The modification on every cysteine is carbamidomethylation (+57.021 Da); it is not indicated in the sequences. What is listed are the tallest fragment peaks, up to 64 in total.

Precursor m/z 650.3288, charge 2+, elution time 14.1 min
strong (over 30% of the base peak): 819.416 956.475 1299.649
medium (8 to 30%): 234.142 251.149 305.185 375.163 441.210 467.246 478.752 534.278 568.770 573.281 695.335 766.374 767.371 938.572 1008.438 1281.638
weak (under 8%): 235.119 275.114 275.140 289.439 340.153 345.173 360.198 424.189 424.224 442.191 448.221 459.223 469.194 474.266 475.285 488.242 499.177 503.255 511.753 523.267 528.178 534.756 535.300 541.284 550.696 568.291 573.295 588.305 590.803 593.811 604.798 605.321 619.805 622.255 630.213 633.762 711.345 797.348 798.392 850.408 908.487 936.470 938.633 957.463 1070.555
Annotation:
* 234.142 = y2 +SK
* 305.185 = y3 +A
* 534.278 = y5 +TQ
* 605.321 = y6 +A
* 819.416 = y8 +DV
* 956.475 = y9 +H
* 478.752 = y9 2+
* 695.335 = b6
* 766.374 = b7 +A
* 588.305 = y6-NH3
* 590.803 = y11-H2O 2+
* 568.770 = b11-NH3 2+
* 1299.649 = precursor
Potential peptides:
1. TELHDVATQASK (very high)
Intensity explained: 46%
Backbone bonds with an ion: 6 of 11
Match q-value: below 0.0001
Precursor neutral mass: 1298.643 Da

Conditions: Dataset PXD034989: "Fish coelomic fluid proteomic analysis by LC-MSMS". Peptides were generated by digestion with trypsin. Mass spectrometer: timsTOF Pro.